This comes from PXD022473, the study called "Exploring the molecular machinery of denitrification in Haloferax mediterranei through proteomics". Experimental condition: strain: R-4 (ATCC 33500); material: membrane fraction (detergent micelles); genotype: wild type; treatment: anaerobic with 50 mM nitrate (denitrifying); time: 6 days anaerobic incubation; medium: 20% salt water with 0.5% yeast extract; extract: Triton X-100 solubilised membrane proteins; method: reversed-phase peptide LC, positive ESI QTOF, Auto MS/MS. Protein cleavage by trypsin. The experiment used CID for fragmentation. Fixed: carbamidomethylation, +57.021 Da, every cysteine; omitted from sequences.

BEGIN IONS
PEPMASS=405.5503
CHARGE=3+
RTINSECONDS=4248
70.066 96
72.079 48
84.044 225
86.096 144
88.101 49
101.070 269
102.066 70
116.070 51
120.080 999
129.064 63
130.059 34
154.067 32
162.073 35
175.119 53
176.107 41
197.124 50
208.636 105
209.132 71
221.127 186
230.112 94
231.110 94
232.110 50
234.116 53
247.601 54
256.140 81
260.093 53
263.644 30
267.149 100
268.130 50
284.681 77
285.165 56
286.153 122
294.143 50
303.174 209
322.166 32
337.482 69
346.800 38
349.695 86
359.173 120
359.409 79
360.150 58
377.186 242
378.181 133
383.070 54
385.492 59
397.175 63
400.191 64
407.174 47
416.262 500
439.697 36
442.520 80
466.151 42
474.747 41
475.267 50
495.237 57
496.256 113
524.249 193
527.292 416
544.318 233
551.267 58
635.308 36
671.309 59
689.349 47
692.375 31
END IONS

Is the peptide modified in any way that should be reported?
Modifications to report: none.

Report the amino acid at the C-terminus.
Arginine (R)

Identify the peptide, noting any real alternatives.
FTQFFQLQR, confident, 99%

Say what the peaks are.
imm(Q-NH3) (84.044) | imm(L/I) (86.096) | imm(Q) (101.070) | imm(F) (120.080) | y1 (175.119) | y3++ (208.636) | a2 (221.127) | int(TQ) (230.112) | b2-H2O (231.110) | y2-H2O (285.165) | y2-NH3 (286.153) | y2 (303.174) | b3-H2O (359.173) | b3-NH3 (360.150) | b3 (377.186) | y3 (416.262) | a4 (496.256) | b4 (524.249) | y4-NH3 (527.292) | y4 (544.318) | b5 (671.309)

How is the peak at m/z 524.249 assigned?
m/z 524.249 is due to b4, that is, the first 4 residues (FTQF), charge 1+.